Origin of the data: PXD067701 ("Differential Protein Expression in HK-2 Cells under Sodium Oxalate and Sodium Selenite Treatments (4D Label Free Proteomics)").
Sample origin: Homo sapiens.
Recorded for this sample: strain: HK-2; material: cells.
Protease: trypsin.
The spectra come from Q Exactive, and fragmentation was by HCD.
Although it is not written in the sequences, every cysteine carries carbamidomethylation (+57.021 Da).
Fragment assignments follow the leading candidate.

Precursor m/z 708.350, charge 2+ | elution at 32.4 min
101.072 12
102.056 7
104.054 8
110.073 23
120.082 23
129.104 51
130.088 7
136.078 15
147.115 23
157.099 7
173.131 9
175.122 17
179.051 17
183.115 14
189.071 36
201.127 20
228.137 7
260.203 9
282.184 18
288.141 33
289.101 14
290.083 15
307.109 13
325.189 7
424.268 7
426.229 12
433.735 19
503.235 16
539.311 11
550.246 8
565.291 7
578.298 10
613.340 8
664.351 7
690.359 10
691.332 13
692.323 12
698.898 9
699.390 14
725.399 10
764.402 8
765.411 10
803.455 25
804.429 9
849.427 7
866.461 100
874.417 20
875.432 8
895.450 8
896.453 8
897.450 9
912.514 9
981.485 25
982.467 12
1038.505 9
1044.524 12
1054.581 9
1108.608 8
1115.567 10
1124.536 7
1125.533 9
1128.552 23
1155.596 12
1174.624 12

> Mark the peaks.
102.06 (immonium E) | 104.05 (immonium M) | 110.07 (immonium H) | 120.08 (immonium F) | 175.12 (y1) | 189.07 (b2) | 288.14 (b3) | 426.23 (y3) | 433.74 (y7++) | 539.31 (y4) | 550.25 (b5) | 578.30 (internal PTEIH) | 849.43 (y7-NH3) | 866.46 (y7) | 981.49 (y8) | 1128.55 (y9)

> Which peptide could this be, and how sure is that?
MGVFDPTEIHNR (0.99)